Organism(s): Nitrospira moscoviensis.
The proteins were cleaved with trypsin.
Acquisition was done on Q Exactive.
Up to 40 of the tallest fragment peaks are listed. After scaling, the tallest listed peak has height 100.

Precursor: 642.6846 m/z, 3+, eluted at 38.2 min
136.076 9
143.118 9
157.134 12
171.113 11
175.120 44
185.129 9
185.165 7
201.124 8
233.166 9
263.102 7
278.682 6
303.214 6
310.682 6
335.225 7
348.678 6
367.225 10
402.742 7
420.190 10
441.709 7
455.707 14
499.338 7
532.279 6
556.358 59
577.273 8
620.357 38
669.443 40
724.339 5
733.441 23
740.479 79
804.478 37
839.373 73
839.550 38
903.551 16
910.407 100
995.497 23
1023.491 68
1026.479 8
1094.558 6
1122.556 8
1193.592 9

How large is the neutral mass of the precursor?
Applying (m/z − 1.00728) × 3 yields 1925.032 Da.

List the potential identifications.
1. SARDFFDALVALGM(+15.99)LKR, near certain, 99%

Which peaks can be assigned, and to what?
int VA-CO 143.12
int AL-CO 157.13
int VA 171.11
y1 175.12
int AL 185.13
int DF 263.10
y5-CH4SO++ 278.68
y2 303.21
y5++ 310.68
y6-CH4SO++ 335.23
y6++ 367.23
y7++ 402.74
b7++ 420.19
b8++ 455.71
y4-CH4SO 499.34
y5-CH4SO 556.36
b5 577.27
y5 620.36
y6-CH4SO 669.44
b6 724.34
y6 733.44
y7-CH4SO 740.48
y7 804.48
b7 839.37
y8-CH4SO 839.55
y8 903.55
b8 910.41
a9 995.50
b9 1023.49
a10 1094.56
b10 1122.56
b11 1193.59

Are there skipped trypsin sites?
The count is 2, after R3 and K16.